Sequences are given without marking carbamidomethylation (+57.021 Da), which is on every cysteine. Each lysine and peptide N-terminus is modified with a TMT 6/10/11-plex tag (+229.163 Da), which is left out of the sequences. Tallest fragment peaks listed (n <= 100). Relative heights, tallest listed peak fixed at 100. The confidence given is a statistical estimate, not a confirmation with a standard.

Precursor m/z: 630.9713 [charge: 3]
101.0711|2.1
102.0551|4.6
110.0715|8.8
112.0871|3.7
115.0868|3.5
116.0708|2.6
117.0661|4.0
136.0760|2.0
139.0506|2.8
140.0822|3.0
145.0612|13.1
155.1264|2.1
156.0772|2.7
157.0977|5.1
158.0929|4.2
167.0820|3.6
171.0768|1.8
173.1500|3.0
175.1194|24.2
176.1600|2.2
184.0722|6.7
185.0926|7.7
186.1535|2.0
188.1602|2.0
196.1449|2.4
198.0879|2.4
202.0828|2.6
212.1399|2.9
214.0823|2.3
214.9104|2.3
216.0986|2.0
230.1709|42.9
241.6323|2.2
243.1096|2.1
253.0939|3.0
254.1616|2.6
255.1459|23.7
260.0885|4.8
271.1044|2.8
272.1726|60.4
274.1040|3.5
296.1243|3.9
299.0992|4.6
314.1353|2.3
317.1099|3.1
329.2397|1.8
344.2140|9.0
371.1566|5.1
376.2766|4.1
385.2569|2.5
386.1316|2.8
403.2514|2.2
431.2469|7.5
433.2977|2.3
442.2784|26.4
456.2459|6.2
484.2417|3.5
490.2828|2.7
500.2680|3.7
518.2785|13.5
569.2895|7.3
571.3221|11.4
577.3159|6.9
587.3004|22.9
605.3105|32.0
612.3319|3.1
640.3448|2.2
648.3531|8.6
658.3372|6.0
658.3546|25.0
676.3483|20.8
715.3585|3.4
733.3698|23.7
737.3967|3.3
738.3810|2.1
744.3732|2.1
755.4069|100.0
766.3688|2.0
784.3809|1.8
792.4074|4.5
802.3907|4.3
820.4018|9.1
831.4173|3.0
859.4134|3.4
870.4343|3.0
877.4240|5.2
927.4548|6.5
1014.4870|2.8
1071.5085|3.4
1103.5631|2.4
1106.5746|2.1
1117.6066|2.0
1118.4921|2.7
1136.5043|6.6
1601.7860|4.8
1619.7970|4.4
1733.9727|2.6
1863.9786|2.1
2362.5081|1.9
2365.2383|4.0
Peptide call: NSSSAGSGSGDPSEGLPR, high, 99%
Molecular formula: C72[13C]4H124N23[15N]O32; Theoretical neutral mass: 1889.8918 Da; Precursor error: +0.1 ppm; Explained intensity: 83%; Bonds covered: 17 of 17; Measured neutral mass: 1889.892 Da
Annotated peaks: 755.4069 y7 | 272.1726 y2 | 230.1709 cleaved tag | 605.3105 b4 | 442.2784 y4 | 658.3546 y6 | 175.1194 y1 | 733.3698 b6 | 255.1459 y2-NH3 | 587.3004 b4-H2O | 676.3483 b5 | 518.2785 b3 | 145.0612 GS internal | 571.3221 y5 | 820.4018 b7 | 344.2140 b1 | 648.3531 a5 | 185.0926 PS internal | 431.2469 b2 | 577.3159 a4 | 184.0722 GSG-H2O internal | 1136.5043 b11 | 927.4548 y9 | 658.3372 b5-H2O | 877.4240 b8 | 371.1566 PSEG internal | 157.0977 PS-CO internal | 260.0885 SGD internal | 102.0551 E immonium | 792.4074 a7 | 802.3907 b7-H2O | 158.0929 y1-NH3 | 117.0661 GS-CO internal | 296.1243 PSE-H2O internal | 500.2680 b3-H2O | 112.0871 R-NH3 immonium | 167.0820 PS-H2O internal | 274.1040 SEG internal | 484.2417 PSEGL internal | 859.4134 b8-H2O | 1071.5085 y11 | 715.3585 b6-H2O | 737.3967 y7-H2O | 317.1099 GSGD internal | 870.4343 y8 | 1014.4870 y10 | 490.2828 a3 | 1118.4921 b11-H2O | 202.0828 GSG internal | 254.1616 y2-H2O | 385.2569 y3 | 198.0879 SAG-H2O internal | 314.1353 PSE internal | 403.2514 a2 | 640.3448 y6-H2O | 738.3810 y7-NH3 | 216.0986 SAG internal

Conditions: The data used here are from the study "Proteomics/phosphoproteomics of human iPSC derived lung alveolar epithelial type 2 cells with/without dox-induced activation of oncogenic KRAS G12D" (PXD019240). Taxonomy: Homo sapiens. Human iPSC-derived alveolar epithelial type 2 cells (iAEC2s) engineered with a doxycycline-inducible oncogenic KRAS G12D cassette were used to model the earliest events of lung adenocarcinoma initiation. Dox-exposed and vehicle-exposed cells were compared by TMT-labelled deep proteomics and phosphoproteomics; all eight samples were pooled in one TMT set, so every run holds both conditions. Conditions of this sample: strain: iPSC line with NKX2-1 GFP and SFTPC tdTomato reporters; material: iPSC-derived alveolar epithelial type 2 cells; genotype: doxycycline-inducible KRAS G12D in AAVS1; extract: whole proteome; tmt mix: doxycycline vs vehicle. Protein cleavage by trypsin. Which instrument? Q Exactive HF-X. Multiply charged fragments may be listed at their singly charged m/z, since the data were charge-deconvoluted.